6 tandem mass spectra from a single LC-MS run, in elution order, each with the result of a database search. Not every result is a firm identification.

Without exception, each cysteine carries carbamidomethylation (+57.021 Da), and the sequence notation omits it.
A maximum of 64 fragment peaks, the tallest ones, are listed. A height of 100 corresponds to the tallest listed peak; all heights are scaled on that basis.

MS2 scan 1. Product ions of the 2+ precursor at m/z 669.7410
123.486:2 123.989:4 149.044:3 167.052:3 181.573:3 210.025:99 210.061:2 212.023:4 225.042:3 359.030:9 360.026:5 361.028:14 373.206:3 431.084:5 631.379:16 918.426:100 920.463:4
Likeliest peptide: unidentified
Precursor neutral mass: 1337.467 Da

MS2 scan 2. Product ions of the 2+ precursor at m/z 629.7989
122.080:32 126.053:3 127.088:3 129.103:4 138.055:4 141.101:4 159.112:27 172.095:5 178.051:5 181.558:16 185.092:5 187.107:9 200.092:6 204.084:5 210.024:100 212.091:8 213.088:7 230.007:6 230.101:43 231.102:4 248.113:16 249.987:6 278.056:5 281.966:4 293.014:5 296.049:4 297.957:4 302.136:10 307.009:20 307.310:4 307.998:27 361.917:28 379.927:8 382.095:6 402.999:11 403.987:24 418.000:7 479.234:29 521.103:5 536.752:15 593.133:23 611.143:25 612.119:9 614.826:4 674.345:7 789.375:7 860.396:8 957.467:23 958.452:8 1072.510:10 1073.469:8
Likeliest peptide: SVDPADSTTTHK, 0.90
Bond coverage: 5 of 11; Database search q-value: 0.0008; Precursor neutral mass: 1257.583 Da; Residues the ladder does not order: S1-V2, S7-K12
Annotation: {"y(6)": 674.345, "y(7)": 789.375, "y(8)": 860.396, "y(9)": 957.467, "y(9)++": 479.234, "y(10)": 1072.510, "y(10)++": 536.752, "b(2)": 187.107, "b(3)": 302.136, "y(1)-H2O": 129.103, "a(2)": 159.112}

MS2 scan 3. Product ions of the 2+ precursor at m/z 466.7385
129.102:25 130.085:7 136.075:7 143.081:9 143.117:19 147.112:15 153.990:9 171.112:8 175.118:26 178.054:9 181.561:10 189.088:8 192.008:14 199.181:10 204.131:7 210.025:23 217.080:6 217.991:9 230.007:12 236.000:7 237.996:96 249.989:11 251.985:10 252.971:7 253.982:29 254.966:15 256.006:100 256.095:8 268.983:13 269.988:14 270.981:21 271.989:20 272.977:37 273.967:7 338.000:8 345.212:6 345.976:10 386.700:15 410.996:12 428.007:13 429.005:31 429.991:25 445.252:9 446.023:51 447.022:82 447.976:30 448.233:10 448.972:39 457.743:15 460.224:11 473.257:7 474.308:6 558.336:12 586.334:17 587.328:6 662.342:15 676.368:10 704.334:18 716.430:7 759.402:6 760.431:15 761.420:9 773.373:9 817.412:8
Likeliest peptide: unknown
Precursor neutral mass: 931.462 Da

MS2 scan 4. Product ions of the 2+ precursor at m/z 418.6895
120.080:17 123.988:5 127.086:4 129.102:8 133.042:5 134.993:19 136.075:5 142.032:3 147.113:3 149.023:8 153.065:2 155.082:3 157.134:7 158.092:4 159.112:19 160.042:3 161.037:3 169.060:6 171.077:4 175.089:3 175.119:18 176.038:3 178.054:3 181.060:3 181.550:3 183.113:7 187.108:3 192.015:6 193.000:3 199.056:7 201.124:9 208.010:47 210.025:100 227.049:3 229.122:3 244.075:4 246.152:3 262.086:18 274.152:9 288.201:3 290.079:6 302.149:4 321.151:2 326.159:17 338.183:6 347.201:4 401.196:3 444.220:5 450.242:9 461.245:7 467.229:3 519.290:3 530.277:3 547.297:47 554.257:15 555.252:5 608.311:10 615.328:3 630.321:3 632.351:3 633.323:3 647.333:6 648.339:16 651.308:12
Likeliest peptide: CEPGFAR, 0.90
Bond coverage: 4 of 6; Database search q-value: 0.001; Precursor neutral mass: 835.364 Da; Residues the ladder does not order: C1-E2, G4-F5
Annotation: {"y(1)": 175.119, "y(2)": 246.152, "y(4)": 450.242, "y(5)": 547.297, "y(5)++": 274.152, "b(2)": 290.079, "y(1)-NH3": 158.092, "y(5)-NH3": 530.277, "a(1)": 133.042, "a(2)": 262.086, "PGF internal": 302.149, "immonium F": 120.080}

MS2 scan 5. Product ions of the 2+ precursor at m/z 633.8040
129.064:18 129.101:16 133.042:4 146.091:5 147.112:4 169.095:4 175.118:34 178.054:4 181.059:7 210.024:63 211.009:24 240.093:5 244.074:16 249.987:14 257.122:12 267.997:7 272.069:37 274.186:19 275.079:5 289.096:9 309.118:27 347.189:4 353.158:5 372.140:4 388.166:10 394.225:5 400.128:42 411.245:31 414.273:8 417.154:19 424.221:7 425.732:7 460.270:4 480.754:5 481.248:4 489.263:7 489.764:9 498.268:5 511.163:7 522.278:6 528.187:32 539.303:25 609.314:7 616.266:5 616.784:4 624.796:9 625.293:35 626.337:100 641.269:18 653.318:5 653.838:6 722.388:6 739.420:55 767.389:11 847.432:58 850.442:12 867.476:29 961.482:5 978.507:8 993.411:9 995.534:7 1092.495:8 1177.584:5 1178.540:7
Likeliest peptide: [-17.0265]-QCQQLSQHVR, 0.99
Bond coverage: 8 of 9; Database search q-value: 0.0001; Precursor neutral mass: 1265.593 Da; Residues the ladder does not order: Q1-C2
Annotation: {"y(1)": 175.118, "y(2)": 274.186, "y(3)": 411.245, "y(4)": 539.303, "y(5)": 626.337, "y(6)": 739.420, "y(7)": 867.476, "y(8)": 995.534, "y(8)++": 498.268, "b(2)": 272.069, "b(3)": 400.128, "b(4)": 528.187, "b(5)": 641.269, "b(8)": 993.411, "b(9)": 1092.495, "y(4)-NH3": 522.278, "y(5)-NH3": 609.314, "y(6)-NH3": 722.388, "y(7)-NH3": 850.442, "y(7)-NH3++": 425.732, "y(8)-NH3": 978.507, "y(8)-H2O++": 489.263, "b(4)-NH3": 511.163, "a(2)": 244.074, "precursor-H2O++": 624.796, "precursor-NH3++": 625.293, "QQ internal": 257.122, "CQ internal": 289.096, "SQH internal": 353.158, "CQQ internal": 417.154, "immonium C(cam)": 133.042}

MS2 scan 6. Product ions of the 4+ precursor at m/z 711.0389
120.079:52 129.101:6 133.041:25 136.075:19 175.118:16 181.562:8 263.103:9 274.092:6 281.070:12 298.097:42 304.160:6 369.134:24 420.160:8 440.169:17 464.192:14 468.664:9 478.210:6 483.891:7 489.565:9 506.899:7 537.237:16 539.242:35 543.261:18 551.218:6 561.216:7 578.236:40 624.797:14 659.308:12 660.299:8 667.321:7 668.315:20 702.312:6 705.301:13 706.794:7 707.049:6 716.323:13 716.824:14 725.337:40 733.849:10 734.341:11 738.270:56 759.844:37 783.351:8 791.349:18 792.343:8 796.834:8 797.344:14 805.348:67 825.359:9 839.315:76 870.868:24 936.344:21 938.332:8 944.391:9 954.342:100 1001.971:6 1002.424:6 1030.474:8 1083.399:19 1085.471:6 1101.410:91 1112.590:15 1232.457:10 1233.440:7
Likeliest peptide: CHAAVKPGTYYSNCMFDTCNCER, 0.99
Bond coverage: 18 of 22; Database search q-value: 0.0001; Precursor neutral mass: 2840.126 Da; Residues the ladder does not order: C1-H2, P7-Y10
Annotation: {"y(1)": 175.118, "y(2)": 304.160, "y(3)": 464.192, "y(4)": 578.236, "y(5)": 738.270, "y(6)": 839.315, "y(6)++": 420.160, "y(7)": 954.342, "y(8)": 1101.410, "y(8)++": 551.218, "y(9)": 1232.457, "b(2)": 298.097, "b(3)": 369.134, "b(4)": 440.169, "b(5)": 539.242, "b(6)": 667.321, "b(10)++": 543.261, "b(11)++": 624.797, "b(12)++": 668.315, "b(13)++": 725.337, "b(13)+++": 483.891, "b(14)++": 805.348, "b(14)+++": 537.237, "b(15)++": 870.868, "b(16)++": 944.391, "y(4)-NH3": 561.216, "y(7)-H2O": 936.344, "y(7)-H2O++": 468.664, "y(8)-H2O": 1083.399, "b(12)-H2O++": 659.308, "b(13)-H2O++": 716.323, "b(13)-NH3++": 716.824, "b(14)-NH3++": 796.834, "a(1)": 133.041, "precursor-NH3++++": 706.794, "FD internal": 263.103, "immonium F": 120.079, "immonium Y": 136.075, "precursor-NH3++++ isotope": 707.049}

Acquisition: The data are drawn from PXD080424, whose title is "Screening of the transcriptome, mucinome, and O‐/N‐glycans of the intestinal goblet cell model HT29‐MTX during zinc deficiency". Origin (species): Homo sapiens. Protease used: trypsin. For these measurements the instrument was Orbitrap Eclipse and fragmentation was done by HCD.